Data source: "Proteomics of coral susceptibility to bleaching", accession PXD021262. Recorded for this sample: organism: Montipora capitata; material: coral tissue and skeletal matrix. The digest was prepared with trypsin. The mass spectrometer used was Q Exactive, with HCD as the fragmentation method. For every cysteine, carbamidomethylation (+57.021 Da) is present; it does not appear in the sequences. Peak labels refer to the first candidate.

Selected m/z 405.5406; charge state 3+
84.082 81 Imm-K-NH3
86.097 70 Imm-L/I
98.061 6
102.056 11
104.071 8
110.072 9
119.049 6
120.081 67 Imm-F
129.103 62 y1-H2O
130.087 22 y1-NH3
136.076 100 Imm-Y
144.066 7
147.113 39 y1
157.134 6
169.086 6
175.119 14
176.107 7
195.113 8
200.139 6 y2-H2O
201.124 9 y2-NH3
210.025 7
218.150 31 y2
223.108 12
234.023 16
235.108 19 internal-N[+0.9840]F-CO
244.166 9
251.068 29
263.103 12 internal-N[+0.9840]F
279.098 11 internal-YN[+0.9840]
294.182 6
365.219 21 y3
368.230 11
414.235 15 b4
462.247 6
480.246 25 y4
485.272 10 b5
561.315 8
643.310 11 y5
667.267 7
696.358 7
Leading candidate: KLGDASYN[+0.9840]FAK
Confidence: 0.99
Also possible: n/a
Modifications: deamidation on N8; Monoisotopic mass: 1213.5979 Da; Error: +1.7 ppm; Share of listed intensity explained: 75%; Bond coverage: 7 of 10; Neutral mass: 1213.600 Da; Residues the ladder does not order: K1-D4